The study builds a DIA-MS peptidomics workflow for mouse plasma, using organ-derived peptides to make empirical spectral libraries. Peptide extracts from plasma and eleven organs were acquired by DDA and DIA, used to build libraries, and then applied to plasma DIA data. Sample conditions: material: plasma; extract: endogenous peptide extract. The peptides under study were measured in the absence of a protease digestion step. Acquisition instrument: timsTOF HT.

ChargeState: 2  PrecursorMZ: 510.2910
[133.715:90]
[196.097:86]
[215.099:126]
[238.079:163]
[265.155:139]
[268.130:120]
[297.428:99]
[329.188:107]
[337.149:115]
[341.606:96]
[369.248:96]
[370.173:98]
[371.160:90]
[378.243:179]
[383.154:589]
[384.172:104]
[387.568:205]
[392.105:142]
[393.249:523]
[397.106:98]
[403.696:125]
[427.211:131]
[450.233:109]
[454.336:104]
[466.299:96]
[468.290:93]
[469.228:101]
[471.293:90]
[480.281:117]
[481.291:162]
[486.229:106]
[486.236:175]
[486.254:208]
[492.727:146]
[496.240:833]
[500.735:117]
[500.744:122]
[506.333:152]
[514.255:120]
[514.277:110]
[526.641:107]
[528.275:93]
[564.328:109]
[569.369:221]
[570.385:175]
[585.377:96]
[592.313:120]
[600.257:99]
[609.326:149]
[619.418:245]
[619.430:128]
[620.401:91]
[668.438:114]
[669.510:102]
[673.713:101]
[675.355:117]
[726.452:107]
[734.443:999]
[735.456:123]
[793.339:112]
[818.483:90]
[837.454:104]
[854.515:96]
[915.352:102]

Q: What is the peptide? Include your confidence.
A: EGVDLIKVF
Match confidence: 99%

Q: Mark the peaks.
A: 265.155 y2, 393.249 y3, 506.333 y4, 619.418 y5, 734.443 y6, 514.255 b5, 268.130 b3-H2O, 383.154 b4-H2O, 496.240 b5-H2O, 609.326 b6-H2O, 486.254 a5, 454.336 LIKV internal

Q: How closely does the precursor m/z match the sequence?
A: Calculation gives m/z 510.2922, hence an error of -2.4 ppm.